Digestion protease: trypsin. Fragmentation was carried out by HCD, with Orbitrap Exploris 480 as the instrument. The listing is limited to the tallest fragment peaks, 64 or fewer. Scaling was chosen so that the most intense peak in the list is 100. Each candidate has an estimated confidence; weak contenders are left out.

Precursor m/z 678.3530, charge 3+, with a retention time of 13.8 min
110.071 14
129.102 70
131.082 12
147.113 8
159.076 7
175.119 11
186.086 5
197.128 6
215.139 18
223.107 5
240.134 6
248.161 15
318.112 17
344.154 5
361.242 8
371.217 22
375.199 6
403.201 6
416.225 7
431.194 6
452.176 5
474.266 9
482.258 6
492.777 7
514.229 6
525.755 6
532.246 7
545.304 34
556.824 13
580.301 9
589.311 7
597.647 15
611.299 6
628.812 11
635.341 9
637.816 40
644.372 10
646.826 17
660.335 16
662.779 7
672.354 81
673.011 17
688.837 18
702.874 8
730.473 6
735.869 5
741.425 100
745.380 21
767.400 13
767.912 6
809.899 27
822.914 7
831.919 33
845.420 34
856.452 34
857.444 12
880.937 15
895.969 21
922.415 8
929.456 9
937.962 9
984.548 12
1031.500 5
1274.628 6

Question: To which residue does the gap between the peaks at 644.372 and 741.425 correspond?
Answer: Gap: 97.053 | Match: proline (P) | Residue mass: 97.053

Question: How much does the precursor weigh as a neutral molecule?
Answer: 2032.037 Da, where the mass equals 3 times (m/z − 1.00728).

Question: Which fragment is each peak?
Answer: 175.119 y1; 197.128 int(PV); 215.139 a2; 371.217 y7^2; 375.199 y3; 474.266 y4; 482.258 b4-H2O; 492.777 y9^2; 545.304 y5; 556.824 y10^2; 580.301 b9-H2O^2; 589.311 b9^2; 597.647 y15^3; 611.299 b5-H2O; 635.341 y16^3; 637.816 b10-H2O^2; 644.372 y6; 646.826 b10^2; 672.354 p-H2O^3; 702.874 y12^2; 741.425 y7; 767.400 y13^2; 822.914 y14-H2O^2; 831.919 y14^2; 856.452 y8; 895.969 y15^2; 984.548 y9; 1031.500 b8-H2O; 1274.628 b10-H2O

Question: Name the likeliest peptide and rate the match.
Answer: ELKEEYEKKDPVAVAER (highly likely)